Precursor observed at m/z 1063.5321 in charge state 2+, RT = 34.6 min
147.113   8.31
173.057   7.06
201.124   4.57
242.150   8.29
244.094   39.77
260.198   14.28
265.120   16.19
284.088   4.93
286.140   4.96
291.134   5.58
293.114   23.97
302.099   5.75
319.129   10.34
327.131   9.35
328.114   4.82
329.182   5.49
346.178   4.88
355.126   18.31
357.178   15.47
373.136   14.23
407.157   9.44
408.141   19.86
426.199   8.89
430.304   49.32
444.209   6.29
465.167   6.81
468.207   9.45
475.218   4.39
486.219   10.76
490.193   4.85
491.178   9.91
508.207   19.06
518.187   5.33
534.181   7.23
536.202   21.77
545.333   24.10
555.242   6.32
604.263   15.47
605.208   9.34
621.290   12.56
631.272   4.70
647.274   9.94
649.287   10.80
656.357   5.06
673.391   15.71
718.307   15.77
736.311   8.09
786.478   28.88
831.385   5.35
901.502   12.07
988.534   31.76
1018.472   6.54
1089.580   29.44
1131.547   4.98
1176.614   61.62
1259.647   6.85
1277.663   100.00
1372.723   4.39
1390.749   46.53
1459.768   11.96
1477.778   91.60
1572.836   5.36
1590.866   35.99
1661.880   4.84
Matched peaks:
ion	m/z
y1	147.113
y2	260.198
y4	430.304
y5	545.333
y6	673.391
y7	786.478
y8	901.502
y9	988.534
y10	1089.580
y11	1176.614
y12	1277.663
y13	1390.749
y14	1477.778
y15	1590.866
b2	293.114
b3	408.141
b4	465.167
b5	536.202
b6	649.287
b7	736.311
y6-NH3	656.357
y12-H2O	1259.647
y13-H2O	1372.723
y14-H2O	1459.768
y15-H2O	1572.836
b5-H2O	518.187
b6-H2O	631.272
b7-H2O	718.307
b8-H2O	831.385
a2	265.120
a5	508.207
a6	621.290
int. DG	173.057
int. LS	201.124
int. LQ	242.150
int. QD	244.094
int. EDG-H2O	284.088
int. DGI	286.140
int. EDG	302.099
int. GALS	329.182
int. DLQ	357.178
int. EDGA	373.136
int. SDLQ	444.209
Ranking:
* YEDGALSLTSTSDLQDGIIK | firm
Error: +3.3 ppm
Matched intensity: 83%
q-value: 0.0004
Precursor neutral mass: 2125.050 Da

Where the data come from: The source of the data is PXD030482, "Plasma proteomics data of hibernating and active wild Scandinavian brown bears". The origin of the sample is Ursus arctos arctos. Conditions of this sample: material: blood plasma (EDTA); extract: 50K MWCO filter permeate. The peptides come from proteins digested with trypsin. The fragmentation method was HCD, and the measurements were made on Q Exactive HF.